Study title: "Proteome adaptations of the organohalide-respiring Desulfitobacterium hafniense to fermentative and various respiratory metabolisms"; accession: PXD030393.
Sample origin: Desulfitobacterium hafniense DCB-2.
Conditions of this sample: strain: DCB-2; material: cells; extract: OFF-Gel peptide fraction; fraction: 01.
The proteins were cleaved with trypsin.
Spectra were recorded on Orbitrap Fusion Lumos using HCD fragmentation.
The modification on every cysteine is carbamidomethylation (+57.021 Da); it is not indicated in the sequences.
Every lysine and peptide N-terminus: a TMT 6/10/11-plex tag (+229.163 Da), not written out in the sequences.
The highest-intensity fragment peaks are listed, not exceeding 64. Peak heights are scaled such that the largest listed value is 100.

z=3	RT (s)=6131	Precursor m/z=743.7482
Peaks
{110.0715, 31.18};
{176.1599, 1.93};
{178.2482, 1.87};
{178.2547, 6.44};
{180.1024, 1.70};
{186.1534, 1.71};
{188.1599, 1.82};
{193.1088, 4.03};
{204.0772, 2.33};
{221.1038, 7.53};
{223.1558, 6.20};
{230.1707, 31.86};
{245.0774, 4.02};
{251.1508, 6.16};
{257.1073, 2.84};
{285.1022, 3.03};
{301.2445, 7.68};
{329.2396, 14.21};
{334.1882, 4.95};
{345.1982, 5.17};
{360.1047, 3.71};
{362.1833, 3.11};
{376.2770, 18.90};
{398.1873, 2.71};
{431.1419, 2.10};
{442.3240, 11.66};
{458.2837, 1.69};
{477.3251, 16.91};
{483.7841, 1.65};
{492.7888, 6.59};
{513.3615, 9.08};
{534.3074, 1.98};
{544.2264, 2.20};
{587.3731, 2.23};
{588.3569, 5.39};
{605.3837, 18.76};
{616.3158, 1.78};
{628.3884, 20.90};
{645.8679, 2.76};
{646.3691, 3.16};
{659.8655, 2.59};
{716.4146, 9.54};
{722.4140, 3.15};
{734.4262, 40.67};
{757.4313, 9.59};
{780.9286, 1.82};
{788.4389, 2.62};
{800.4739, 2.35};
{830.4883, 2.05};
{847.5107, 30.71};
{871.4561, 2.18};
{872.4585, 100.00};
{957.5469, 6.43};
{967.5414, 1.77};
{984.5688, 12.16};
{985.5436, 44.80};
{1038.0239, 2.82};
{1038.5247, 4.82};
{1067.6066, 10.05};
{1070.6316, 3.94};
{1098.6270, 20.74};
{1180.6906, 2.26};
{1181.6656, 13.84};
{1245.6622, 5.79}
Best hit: VLADEDIIM[Oxidation]HLEQTK
Est. probability: 99%
Modifications: oxidation on M9
Calculated mass: 2228.2128 Da
Matched intensity: 88%
From protein: Putative transcriptional regulator, GntR family (Dhaf_3288, B8G2F6)
Residues: 242-256
Species: Desulfitobacterium hafniense
Termini: one end was not made by the enzyme
Fragment annotation: b_6 = 872.4585 | b_7 = 985.5436 | y_4 = 734.4262 | whole tag = 230.1707 | imm. H = 110.0715 | y_5 = 847.5107 | b_4 = 628.3884 | b_8 = 1098.6270 | y_1 = 376.2770 | y_3 = 605.3837 | y_2 = 477.3251 | b_1 = 329.2396 | b_9-CH4SO = 1181.6656 | y_6 = 984.5688 | b_2 = 442.3240 | y_7-CH4SO = 1067.6066 | b_5 = 757.4313 | y_4-H2O = 716.4146 | b_3 = 513.3615 | a_1 = 301.2445 | y_6 2+ = 492.7888 | a_7 = 957.5469 | internal-HL-CO = 223.1558 | internal-HL = 251.1508 | b_9 = 1245.6622 | y_3-NH3 = 588.3569 | internal-DE = 245.0774 | a_8 = 1070.6316 | internal-DED = 360.1047 | prec-CH4SO 3+ = 722.4140 | internal-M[Oxidation]H = 285.1022 | internal-M[Oxidation]H-CO = 257.1073 | internal-IM[Oxidation]H = 398.1873 | y_8-CH4SO = 1180.6906 | y_3-H2O = 587.3731 | internal-ADED = 431.1419 | y_5-NH3 = 830.4883 | b_7-H2O = 967.5414 | y_6-H2O 2+ = 483.7841